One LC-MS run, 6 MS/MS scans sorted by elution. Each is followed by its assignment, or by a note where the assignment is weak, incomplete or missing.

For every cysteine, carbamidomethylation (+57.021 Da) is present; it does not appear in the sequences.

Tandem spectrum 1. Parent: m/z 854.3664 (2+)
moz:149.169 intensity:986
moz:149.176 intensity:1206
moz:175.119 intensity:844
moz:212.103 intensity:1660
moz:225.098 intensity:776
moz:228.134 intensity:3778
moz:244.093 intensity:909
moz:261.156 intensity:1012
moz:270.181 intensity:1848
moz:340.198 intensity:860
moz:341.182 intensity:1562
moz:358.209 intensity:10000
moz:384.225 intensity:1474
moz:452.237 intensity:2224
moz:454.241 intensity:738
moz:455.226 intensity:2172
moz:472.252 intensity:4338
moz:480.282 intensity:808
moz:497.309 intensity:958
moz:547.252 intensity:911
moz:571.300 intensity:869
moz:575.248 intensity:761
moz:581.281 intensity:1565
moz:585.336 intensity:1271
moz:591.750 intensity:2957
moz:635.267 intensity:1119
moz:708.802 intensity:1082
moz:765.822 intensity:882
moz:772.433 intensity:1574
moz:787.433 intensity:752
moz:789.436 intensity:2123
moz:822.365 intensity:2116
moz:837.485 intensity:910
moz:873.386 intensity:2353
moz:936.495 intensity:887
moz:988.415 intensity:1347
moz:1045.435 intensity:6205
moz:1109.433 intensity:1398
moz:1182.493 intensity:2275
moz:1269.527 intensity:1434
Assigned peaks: 175.119 y1, 1109.433 y9, 228.134 b2, 452.237 y4-CH4SO, 873.386 y7-CH4SO, 988.415 y8-CH4SO, 1182.493 y10-CH4SO, 1269.527 y11-CH4SO, 581.281 b5-H2O, 1045.435 b9-H2O, 822.365 parent-CH4SO++
Likeliest peptide: LNFSHGDYEEHGM[Oxidation]R (60%)

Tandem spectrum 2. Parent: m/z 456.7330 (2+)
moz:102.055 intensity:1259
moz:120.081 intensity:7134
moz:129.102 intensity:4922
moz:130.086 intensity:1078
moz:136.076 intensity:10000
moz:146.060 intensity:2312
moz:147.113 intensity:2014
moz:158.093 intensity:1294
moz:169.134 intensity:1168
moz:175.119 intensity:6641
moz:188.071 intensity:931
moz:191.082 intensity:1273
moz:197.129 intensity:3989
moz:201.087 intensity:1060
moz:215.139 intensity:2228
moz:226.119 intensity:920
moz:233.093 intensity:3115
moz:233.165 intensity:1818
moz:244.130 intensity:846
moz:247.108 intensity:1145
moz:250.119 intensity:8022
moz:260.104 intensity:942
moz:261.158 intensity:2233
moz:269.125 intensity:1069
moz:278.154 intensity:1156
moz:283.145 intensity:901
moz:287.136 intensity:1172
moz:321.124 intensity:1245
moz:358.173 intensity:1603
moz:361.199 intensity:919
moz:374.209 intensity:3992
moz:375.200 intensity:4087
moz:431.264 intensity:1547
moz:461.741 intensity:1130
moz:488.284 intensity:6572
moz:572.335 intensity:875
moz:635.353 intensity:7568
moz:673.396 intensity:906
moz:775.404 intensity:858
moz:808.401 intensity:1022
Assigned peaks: 175.119 y1, 375.200 y3, 488.284 y4, 635.353 y5, 158.093 y1-NH3, 287.136 y2-NH3, 358.173 y3-NH3, 260.104 b2-H2O, 250.119 a2, 201.087 int(AE), 233.165 int(FL-CO), 261.158 int(FL), 102.055 Imm-E, 120.081 Imm-F, 136.076 Imm-Y
Likeliest peptide: NYFLAER (99%)

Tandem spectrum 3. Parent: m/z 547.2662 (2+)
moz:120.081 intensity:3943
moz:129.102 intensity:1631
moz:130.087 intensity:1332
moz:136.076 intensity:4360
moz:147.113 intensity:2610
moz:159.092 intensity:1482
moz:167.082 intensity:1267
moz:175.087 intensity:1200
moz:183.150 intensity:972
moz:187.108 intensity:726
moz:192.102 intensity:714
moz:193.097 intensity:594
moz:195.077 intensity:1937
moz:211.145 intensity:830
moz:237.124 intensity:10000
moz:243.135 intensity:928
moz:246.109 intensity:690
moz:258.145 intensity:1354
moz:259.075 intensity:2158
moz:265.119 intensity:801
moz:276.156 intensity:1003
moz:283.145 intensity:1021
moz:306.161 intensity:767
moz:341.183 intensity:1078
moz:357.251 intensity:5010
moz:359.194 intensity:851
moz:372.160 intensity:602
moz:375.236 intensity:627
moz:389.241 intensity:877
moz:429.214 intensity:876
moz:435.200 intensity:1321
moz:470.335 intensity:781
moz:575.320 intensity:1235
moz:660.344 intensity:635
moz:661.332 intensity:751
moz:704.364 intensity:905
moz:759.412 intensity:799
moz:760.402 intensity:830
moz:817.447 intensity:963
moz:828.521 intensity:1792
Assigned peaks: 147.113 y1, 276.156 y2, 389.241 y3, 575.320 y4, 704.364 y5, 817.447 y6, 129.102 y1-H2O, 130.087 y1-NH3, 258.145 y2-H2O, 259.075 b2-H2O, 372.160 b3-H2O, 429.214 int(LEW), 159.092 Imm-W
Likeliest peptide: EM[Oxidation]LEWLEK (99%)

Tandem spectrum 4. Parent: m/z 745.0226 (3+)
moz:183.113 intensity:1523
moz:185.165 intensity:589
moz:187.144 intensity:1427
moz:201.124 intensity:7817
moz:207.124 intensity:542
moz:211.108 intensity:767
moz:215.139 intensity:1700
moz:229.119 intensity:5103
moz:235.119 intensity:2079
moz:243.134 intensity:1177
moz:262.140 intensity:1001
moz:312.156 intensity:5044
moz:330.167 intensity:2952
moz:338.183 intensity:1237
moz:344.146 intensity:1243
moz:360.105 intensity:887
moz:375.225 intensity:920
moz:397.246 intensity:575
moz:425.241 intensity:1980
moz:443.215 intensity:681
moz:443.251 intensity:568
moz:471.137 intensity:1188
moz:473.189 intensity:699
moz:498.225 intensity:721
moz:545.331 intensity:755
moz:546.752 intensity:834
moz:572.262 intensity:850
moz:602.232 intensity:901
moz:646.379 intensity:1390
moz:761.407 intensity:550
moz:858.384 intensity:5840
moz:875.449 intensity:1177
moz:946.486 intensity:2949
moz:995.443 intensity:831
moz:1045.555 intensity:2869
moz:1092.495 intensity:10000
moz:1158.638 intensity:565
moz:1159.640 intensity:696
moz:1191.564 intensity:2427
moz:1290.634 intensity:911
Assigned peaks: 338.183 y2, 858.384 y6, 995.443 y7, 498.225 y7++, 1092.495 y8, 546.752 y8++, 1191.564 y9, 1290.634 y10, 229.119 b2, 211.108 b2-H2O, 201.124 a2, 207.124 int(PH-CO), 215.139 int(IE-CO), 235.119 int(PH), 243.134 int(IE), 344.146 int(DDL), 360.105 int(EDD), 443.215 int(DDLV), 473.189 int(EDDL)
Likeliest peptide: EVIEEDDLVVPHPYMEYR (90%)
Looks chimeric with: DLTIVANDTGLIDK [z=2] - 262.140 y2, 330.167 b3, 375.225 y3, 443.251 b4, 545.331 y5, 646.379 y6, 761.407 y7, 875.449 y8, 946.486 y9, 1045.555 y10, 1158.638 y11

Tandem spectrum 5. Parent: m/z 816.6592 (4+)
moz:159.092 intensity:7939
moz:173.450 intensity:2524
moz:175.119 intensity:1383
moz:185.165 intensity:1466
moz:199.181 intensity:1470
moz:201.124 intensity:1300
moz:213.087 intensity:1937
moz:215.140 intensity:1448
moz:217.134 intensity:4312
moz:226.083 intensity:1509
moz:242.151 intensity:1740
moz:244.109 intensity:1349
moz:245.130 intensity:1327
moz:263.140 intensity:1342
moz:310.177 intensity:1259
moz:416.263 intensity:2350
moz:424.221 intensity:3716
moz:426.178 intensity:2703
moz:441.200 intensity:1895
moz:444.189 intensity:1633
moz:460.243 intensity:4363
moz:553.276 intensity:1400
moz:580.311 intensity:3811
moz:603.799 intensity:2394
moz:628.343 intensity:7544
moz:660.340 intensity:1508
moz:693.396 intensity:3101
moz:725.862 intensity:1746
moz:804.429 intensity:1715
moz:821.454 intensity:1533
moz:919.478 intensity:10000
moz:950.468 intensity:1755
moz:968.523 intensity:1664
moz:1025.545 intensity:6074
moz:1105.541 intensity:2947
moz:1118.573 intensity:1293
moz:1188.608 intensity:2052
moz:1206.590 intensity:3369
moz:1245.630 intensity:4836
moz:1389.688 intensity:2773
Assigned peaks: 175.119 y1, 416.263 y4, 628.343 y6, 919.478 y9, 460.243 y9++, 1105.541 y11, 553.276 y11++, 1206.590 y12, 603.799 y12++, 660.340 y13++, 725.862 y14++, 226.083 b2-H2O, 242.151 int(AVA), 441.200 int(PDLD)
Likeliest peptide: ENPDLDLNKDGVIQYVMLTGEPGHPDAVAR (80%); or ENPNLDLNKDGVIQYVMLTGEPGHPDAVAR with an M+1 precursor (5%)
Different peptides fit this precursor.
Looks chimeric with: EAWGYGFQLGVNYK [z=2] - 310.177 y2, 424.221 y3, 444.189 b4, 580.311 y5, 693.396 y6, 821.454 y7, 968.523 y8, 1025.545 y9, 1188.608 y10, 1245.630 y11

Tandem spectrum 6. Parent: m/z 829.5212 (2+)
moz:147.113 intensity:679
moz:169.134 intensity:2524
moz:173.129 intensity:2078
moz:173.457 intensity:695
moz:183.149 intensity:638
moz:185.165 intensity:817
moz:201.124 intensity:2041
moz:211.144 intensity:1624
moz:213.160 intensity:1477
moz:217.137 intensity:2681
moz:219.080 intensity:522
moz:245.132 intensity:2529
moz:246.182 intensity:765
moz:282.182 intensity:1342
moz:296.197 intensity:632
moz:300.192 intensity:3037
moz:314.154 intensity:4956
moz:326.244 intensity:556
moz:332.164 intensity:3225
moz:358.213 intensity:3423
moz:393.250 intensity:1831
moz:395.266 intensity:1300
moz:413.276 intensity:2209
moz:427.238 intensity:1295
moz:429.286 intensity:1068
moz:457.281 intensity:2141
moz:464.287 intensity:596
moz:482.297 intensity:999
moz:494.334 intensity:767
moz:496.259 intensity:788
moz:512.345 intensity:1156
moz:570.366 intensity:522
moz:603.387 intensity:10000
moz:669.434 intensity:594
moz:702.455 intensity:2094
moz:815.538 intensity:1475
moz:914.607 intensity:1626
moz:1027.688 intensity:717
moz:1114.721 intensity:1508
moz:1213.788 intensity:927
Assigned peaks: 147.113 y1, 246.182 y2, 393.250 y3, 603.387 y5, 702.455 y6, 815.538 y7, 914.607 y8, 1027.688 y9, 1114.721 y10, 1213.788 y11, 245.132 b2, 332.164 b3, 314.154 b3-H2O, 427.238 b4-H2O, 217.137 a2, 173.129 int(SI-CO), 183.149 int(PL-CO), 185.165 int(IV-CO), 201.124 int(SI), 211.144 int(PL), 213.160 int(IV), 219.080 int(MS), 282.182 int(SIV-H2O), 300.192 int(SIV), 326.244 int(LVL), 358.213 int(PLF), 413.276 int(IVSL), 457.281 int(VPLF)
Likeliest peptide: LMSIVSLVLVPLFVK (99%)

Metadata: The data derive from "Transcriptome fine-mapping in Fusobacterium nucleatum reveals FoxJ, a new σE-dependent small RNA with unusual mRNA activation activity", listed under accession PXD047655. The sample was sourced from Fusobacterium nucleatum subsp. nucleatum ATCC 23726. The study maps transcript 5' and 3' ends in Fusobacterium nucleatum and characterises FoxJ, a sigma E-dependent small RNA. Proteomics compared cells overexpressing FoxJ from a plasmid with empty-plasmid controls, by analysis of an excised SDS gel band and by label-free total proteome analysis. The sample: strain: ATCC 23726; material: cells; genome: NZ_CP028109.1. Peptides were produced with trypsin as the protease. Mass spectrometer Orbitrap Fusion, fragmentation HCD.